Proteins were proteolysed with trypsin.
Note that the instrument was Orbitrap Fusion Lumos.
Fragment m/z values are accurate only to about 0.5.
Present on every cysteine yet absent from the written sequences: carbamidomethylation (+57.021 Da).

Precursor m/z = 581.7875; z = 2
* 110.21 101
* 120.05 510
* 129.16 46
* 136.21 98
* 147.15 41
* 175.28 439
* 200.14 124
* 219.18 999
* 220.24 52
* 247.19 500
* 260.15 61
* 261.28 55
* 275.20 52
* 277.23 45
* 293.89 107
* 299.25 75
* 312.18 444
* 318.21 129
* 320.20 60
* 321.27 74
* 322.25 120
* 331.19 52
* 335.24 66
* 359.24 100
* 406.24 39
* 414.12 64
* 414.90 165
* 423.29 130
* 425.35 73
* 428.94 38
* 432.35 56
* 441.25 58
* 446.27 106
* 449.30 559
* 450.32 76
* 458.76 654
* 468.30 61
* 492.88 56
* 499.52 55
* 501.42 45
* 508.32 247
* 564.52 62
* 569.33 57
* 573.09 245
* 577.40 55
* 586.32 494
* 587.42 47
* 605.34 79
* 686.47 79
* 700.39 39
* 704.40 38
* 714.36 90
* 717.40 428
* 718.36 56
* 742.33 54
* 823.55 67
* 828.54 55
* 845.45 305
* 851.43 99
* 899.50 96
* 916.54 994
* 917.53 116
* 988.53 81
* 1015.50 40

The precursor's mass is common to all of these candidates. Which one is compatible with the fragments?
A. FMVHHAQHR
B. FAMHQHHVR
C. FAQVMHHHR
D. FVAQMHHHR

D fits best. How many b and y ions does each candidate match? 6 for A, 5 for B, 15 for C and 20 for D.

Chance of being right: 0.99
Peak labels: Imm-H at 110.21, y1 at 175.28, a2 at 219.18, b2 at 247.19, y4++ at 293.89, y2 at 312.18, b3 at 318.21, y5++ at 359.24, y6++ at 423.29, y3-NH3 at 432.35, b4 at 446.27, y3 at 449.30, y3 isotope at 450.32, y7++ at 458.76, y8++ at 508.32, y4-NH3 at 569.33, precursor-H2O++ at 573.09, b5 at 577.40, y4 at 586.32, y4 isotope at 587.42, a6 at 686.47, y5-NH3 at 700.39, b6 at 714.36, y5 at 717.40, y5 isotope at 718.36, y6 at 845.45, b7 at 851.43, y7-NH3 at 899.50, y7 at 916.54, y7 isotope at 917.53, b8 at 988.53, y8 at 1015.50